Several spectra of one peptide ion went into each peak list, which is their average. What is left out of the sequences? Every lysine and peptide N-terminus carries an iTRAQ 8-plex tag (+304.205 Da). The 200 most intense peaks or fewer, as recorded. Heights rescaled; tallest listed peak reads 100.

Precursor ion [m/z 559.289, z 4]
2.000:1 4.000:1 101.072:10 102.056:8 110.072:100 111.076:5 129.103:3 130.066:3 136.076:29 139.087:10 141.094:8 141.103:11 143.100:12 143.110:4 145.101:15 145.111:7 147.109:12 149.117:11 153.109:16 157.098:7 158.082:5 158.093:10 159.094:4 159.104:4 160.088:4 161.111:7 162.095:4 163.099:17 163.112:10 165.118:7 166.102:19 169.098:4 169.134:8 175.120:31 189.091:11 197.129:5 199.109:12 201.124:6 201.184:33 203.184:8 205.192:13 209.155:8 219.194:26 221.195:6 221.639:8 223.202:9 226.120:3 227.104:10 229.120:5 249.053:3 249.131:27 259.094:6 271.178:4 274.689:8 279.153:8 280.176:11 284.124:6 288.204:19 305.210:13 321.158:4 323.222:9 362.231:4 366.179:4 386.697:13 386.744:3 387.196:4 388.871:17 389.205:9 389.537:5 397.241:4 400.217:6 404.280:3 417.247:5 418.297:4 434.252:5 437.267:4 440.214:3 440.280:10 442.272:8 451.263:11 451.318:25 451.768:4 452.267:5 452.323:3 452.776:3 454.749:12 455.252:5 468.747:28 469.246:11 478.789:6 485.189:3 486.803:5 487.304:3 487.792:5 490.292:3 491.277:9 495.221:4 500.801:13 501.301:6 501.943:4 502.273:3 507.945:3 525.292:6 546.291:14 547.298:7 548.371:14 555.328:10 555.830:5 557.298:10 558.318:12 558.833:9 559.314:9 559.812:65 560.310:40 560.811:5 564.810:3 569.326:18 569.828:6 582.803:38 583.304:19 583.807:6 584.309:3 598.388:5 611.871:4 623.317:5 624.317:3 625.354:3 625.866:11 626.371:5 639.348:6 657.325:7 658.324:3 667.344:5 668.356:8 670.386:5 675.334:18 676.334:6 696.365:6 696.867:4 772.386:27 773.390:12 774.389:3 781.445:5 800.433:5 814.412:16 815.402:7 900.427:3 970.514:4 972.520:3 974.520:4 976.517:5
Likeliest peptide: HDIEHIDLNAPEEEIR
Confidence: 99%
Explained intensity: 36%; Protein match: UPF0053 protein YegH (yegH, P76389)
Peak annotations:
immonium E: 102.06
immonium H: 110.07
immonium H iso1: 111.08
y1-17: 158.09
y1: 175.12
b1^2: 221.64
y2-17: 271.18
b2^2: 279.15
y2: 288.20
intact tag: 305.21
internal-HID: 366.18
y6^2: 386.70
y6^2 iso1: 387.20
b7^3: 388.87
b7^3 iso1: 389.21
b7^3 iso2: 389.54
b4^2: 400.22
y3: 417.25
b1: 442.27
b5^2: 468.75
b5^2 iso1: 469.25
internal-PEEE: 485.19
internal-DIEH: 495.22
b6^2: 525.29
y4: 546.29
y4 iso1: 547.30
b2: 557.30
b7^2: 582.80
b7^2 iso1: 583.30
b7^2 iso2: 583.81
b7^2 iso3: 584.31
b8^2: 639.35
y5-18: 657.33
y5-18 iso1: 658.32
b3: 670.39
y5: 675.33
y5 iso1: 676.33
b9^2: 696.37
b9^2 iso1: 696.87
y6: 772.39
y6 iso1: 773.39
y6 iso2: 774.39

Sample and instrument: The specimen is from Escherichia coli. Note that fragmentation was by HCD.